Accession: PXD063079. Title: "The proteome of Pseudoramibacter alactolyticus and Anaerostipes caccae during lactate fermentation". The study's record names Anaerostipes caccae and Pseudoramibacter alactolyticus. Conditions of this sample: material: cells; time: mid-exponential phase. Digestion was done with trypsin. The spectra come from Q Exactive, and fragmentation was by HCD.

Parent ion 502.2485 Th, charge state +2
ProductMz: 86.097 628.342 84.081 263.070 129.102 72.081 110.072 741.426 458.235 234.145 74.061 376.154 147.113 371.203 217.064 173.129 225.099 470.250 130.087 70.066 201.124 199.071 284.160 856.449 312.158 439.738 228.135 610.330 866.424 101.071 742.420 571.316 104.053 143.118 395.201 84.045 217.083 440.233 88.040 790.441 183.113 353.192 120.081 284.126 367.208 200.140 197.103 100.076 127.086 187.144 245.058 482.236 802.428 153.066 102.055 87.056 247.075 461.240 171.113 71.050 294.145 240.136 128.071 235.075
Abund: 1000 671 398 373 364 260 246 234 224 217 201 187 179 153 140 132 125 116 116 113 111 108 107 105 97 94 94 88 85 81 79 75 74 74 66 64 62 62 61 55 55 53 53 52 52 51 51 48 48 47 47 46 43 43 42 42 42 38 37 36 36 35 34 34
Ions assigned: Imm-K-NH3 = 84.081 | Imm-L/I = 86.097 | Imm-D = 88.040 | Imm-M = 104.053 | Imm-H = 110.072 | y1-H2O = 129.102 | y1-NH3 = 130.087 | internal LG-CO = 143.118 | y1 = 147.113 | internal LG = 171.113 | internal LS-CO = 173.129 | internal LS-H2O = 183.113 | internal SH-CO = 197.103 | b2-CH4SO = 199.071 | internal LS = 201.124 | internal SH = 225.099 | y2 = 234.145 | a2 = 235.075 | b2-H2O = 245.058 | b2 = 263.070 | b3-CH4SO = 312.158 | y3-H2O = 353.192 | y3 = 371.203 | b3 = 376.154 | internal GLSH = 395.201 | y4 = 458.235 | p-CH4SO^2 = 470.250 | y5 = 571.316 | y6-H2O = 610.330 | y6 = 628.342 | y7 = 741.426 | y8 = 856.449
Likeliest peptide: M(+15.99)DLGLSHSK
P(correct): 99%
Close rivals: n/a
PTMs: oxidation on M1 | Error: +2.0 ppm | Cleavages seen: 8 of 8 | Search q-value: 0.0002 | From protein: Acyl-CoA dehydrogenase, C-terminal domain protein (ANACAC_01346, B0MCQ4) | Location: 304-312 | Organism: Anaerostipes caccae | Stretches of unproven order: none